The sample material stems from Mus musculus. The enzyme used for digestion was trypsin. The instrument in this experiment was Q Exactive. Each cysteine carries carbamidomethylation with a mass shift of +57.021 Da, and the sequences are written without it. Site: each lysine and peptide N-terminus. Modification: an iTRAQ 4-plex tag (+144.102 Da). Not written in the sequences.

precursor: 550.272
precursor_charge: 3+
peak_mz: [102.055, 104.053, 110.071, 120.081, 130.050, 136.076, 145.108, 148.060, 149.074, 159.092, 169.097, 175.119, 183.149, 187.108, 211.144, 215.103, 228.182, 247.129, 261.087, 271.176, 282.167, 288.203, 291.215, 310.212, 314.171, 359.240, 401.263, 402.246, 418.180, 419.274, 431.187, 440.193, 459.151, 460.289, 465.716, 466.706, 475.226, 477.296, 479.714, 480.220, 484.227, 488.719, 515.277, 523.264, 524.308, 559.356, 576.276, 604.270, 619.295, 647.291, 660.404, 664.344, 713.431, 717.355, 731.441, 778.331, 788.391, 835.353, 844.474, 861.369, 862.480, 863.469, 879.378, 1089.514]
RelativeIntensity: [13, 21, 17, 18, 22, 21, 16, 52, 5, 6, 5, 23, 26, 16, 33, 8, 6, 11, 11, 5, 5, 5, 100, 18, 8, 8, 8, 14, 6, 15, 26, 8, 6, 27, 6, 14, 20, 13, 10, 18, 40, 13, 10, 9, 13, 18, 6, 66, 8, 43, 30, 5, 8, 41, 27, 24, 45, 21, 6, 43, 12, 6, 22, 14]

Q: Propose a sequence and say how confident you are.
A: HSDYMTPLVVDVE
Assignment confidence: confident, 99%

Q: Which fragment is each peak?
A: 102.055 (imm E), 104.053 (imm M), 110.071 (imm H), 130.050 (y1-H2O), 136.076 (imm Y), 145.108 (whole tag), 148.060 (y1), 247.129 (y2), 282.167 (b1), 310.212 (int(PLV)), 314.171 (int(VVD)), 431.187 (b6-H2O²⁺), 440.193 (b6²⁺), 479.714 (b7-H2O²⁺), 484.227 (b3), 488.719 (b7²⁺), 524.308 (int(PLVVD)), 619.295 (a4), 647.291 (b4), 778.331 (b5), 861.369 (b6-H2O), 879.378 (b6), 1089.514 (b8)

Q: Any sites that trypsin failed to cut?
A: Zero missed sites.

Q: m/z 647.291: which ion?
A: The peak at m/z 647.291 is the ion b4, which here means the first 4 residues (HSDY), charge 1+.